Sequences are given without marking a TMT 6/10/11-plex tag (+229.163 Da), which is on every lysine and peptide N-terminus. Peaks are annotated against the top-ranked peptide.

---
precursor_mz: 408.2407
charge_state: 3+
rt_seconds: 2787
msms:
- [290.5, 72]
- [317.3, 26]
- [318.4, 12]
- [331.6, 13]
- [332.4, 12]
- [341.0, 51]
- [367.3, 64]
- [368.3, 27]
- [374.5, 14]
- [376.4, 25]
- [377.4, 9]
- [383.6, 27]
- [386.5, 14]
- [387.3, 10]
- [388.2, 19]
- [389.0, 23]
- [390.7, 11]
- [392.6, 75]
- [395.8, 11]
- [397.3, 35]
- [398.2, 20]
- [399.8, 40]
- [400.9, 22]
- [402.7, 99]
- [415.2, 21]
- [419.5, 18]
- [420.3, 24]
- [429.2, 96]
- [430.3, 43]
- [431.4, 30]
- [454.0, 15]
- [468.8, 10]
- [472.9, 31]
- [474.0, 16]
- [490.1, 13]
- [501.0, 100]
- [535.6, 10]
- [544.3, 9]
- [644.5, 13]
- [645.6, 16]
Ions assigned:
317.3 → y3
644.5 → y6
429.2 → y8++
367.3 → b1
290.5 → b3++
341.0 → b4++
397.3 → b5++
454.0 → b6++
Best candidate: HPDTLLAAR, 80%
Neutral mass: 1221.700 Da

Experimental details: Digestion protease: trypsin. The mass spectrometer used was Orbitrap Fusion Lumos, with CID as the fragmentation method. MS2 resolution: low (0.5 m/z tolerance).